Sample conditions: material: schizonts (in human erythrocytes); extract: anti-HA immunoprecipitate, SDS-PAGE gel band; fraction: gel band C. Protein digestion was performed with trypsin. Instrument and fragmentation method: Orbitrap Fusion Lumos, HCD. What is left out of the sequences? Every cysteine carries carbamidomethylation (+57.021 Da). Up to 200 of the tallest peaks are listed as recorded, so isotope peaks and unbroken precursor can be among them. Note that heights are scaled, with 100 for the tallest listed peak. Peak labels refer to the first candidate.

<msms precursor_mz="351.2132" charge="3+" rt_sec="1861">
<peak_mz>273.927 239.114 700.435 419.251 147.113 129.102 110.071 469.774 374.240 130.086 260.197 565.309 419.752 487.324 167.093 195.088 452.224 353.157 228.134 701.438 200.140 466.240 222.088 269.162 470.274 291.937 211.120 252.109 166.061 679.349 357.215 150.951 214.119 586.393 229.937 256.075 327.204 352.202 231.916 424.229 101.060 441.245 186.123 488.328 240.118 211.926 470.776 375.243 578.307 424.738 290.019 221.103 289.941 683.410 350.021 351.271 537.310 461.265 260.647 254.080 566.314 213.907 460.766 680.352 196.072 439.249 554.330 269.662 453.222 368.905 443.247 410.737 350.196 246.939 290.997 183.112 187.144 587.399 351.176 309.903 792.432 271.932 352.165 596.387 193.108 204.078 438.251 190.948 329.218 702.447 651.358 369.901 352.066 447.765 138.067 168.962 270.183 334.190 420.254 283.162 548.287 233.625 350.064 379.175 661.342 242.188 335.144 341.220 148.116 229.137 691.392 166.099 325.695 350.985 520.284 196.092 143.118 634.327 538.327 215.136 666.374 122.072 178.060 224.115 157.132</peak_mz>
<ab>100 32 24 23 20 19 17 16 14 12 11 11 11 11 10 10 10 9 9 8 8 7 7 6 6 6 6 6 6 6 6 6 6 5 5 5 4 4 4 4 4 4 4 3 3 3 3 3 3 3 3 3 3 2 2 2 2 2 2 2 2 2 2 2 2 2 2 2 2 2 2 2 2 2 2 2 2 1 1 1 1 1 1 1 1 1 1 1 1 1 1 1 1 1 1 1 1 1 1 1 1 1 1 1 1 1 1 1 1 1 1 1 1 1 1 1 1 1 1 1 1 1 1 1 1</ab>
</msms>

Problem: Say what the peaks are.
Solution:
ion	m/z
y1 +K	147.113
y2 +L	260.197
y3 +N	374.240
y4 +L	487.324
y5 +V	586.393
y6 +N	700.435
y7++ +H	419.251
y8++ +T	469.774
b2 +IT	215.136
b4 +HN	466.240
b4++	233.625
b5 +V	565.309
b7 +LN	792.432
y1-H2O	129.102
y1-NH3	130.086
y2-H2O	242.188
y3-NH3	357.215
y6-NH3	683.410
y7-NH3++	410.737
y8-H2O++	460.766
y8-NH3++	461.265
b3-H2O	334.190
b5-NH3	548.287
a2	187.144
NVL internal	327.204
THN-H2O internal	335.144
LNL internal	341.220
HNV internal	351.176
THN internal	353.157
NVLN internal	441.245
THNV internal	452.224
imm. H	110.071
y1 isotope	148.116
y3 isotope	375.243
y7++ isotope	419.752
y7++ 2nd isotope	420.254
y8++ isotope	470.274
y8++ 2nd isotope	470.776
y4 isotope	488.328
b5 isotope	566.314
y5 isotope	587.399
y6 isotope	701.438
y6 2nd isotope	702.447

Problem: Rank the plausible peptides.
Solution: ITHNVLNLK
Probability: 0.99

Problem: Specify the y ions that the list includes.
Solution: y1, y2, y3, y4, y5, y6, y7 and y8.

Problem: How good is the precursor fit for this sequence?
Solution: Using the theoretical m/z of 351.2135, one obtains an error of -0.8 ppm.

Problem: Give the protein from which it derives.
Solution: Serine-repeat antigen protein 6 (SERA6, Q9TY96), residues 249 to 257.

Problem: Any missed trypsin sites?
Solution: None present.